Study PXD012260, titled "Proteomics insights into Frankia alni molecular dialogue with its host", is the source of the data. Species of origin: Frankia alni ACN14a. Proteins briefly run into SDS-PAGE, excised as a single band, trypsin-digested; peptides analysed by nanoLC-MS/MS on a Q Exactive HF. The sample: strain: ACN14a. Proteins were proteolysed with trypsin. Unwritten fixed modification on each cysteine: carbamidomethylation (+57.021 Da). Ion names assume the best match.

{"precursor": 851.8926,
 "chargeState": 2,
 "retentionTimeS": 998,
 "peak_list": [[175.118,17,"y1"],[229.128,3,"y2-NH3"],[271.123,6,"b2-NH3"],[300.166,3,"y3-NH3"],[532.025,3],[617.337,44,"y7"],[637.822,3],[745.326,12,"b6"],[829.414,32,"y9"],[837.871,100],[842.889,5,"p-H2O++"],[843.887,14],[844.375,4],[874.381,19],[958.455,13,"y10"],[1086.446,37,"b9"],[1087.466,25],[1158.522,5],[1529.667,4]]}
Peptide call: MREQAEEPDAAASAAR (fairly confident, 90%)
Elemental formula: C67H111N23O27S
Error: -2.0 ppm
Intensity explained: 49%
Cleavages seen: 4 of 15
Taxon: Frankia alni
Measured neutral mass: 1701.771 Da